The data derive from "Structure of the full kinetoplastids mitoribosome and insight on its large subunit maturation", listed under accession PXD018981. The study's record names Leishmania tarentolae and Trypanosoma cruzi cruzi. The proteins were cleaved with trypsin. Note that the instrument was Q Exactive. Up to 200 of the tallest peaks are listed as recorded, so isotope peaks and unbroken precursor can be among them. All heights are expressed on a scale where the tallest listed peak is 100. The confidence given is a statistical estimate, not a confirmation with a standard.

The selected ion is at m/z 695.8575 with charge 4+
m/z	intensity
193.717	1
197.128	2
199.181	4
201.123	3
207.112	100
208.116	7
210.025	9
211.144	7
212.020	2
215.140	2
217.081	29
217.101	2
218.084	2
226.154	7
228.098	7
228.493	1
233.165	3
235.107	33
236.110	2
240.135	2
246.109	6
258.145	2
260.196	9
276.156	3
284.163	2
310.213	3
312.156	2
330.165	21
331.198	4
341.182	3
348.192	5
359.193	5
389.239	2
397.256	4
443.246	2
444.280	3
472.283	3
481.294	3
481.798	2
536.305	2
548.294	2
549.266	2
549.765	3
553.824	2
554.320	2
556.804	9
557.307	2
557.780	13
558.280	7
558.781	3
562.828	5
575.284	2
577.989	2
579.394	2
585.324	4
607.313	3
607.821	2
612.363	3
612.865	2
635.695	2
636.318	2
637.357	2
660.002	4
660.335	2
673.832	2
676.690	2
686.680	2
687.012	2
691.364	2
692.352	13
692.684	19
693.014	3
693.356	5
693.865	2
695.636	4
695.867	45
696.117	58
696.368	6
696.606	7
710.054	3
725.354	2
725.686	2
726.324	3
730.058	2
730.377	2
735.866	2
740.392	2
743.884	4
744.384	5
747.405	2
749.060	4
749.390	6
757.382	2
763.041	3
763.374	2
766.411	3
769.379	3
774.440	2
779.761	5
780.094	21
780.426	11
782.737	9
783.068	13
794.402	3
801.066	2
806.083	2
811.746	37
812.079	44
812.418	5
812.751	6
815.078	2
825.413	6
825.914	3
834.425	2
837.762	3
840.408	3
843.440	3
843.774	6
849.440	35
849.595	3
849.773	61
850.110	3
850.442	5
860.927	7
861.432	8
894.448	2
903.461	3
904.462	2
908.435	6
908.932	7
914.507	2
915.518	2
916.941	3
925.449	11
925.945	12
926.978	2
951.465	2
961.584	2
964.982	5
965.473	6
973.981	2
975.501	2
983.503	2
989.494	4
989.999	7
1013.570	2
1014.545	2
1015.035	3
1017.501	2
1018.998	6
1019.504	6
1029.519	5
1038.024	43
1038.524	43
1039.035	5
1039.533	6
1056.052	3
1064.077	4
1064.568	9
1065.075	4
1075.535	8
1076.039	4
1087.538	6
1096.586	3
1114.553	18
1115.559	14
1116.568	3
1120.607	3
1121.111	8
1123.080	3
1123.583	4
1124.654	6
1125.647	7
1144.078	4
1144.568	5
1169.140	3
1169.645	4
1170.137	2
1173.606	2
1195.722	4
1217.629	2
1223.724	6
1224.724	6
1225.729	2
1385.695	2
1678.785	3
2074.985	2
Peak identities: 260.196 y2 | 397.256 y3 | 556.804 y8++ | 1385.695 y11 | 743.884 y12++ | 825.413 y13++ | 860.927 y14++ | 925.449 y15++ | 989.494 y16++ | 660.002 y16+++ | 1038.024 y17++ | 692.352 y17+++ | 730.058 y18+++ | 1123.080 y19++ | 749.060 y19+++ | 1173.606 y20++ | 782.737 y20+++ | 811.746 y21+++ | 849.440 y22+++ | 235.107 b2 | 348.192 b3 | 548.294 y8-NH3++ | 916.941 y15-NH3++ | 1029.519 y17-NH3++ | 1114.553 y19-NH3++ | 217.101 b2-H2O | 575.284 b6-H2O | 914.507 b9-NH3 | 207.112 a2 | 691.364 p-H2O++++ | 201.123 internal-LS | 211.144 internal-LP | 226.154 internal-PK | 228.098 internal-STG-H2O | 240.135 internal-KE-H2O | 246.109 internal-STG | 258.145 internal-KE | 359.193 internal-LSTG | 208.116 a2 13C | 236.110 b2 13C | 557.307 y8++ 13C | 660.335 y16+++ 13C | 692.684 y17+++ 13C | 693.014 y17+++ 13C2 | 744.384 y12++ 13C | 749.390 y19+++ 13C | 783.068 y20+++ 13C | 812.079 y21+++ 13C | 812.418 y21+++ 13C2 | 812.751 y21+++ 13C3 | 825.914 y13++ 13C | 849.773 y22+++ 13C | 850.110 y22+++ 13C2 | 850.442 y22+++ 13C3 | 861.432 y14++ 13C | 915.518 b9-NH3 13C | 925.945 y15++ 13C | 989.999 y16++ 13C | 1038.524 y17++ 13C | 1123.583 y19++ 13C
Peptide candidates:
  SFLSTGLPKEAYTGSEWREMLHLK - 0.99
Modified residues: none; Cleavages seen: 15 of 23; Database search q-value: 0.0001; Neutral mass: 2779.401 Da; Order not shown by the fragments: S1-F2, G14-E16, W17-L21, L23-K24
Likely co-fragmented peptide: SEILPLVIRPPTSYVPNHETFLEK (4+, m/z 695.63): 217.081 b2 | 276.156 y2 | 330.165 b3 | 389.239 y3 | 536.305 y4 | 637.357 y5 | 903.461 y7 | 1017.501 y8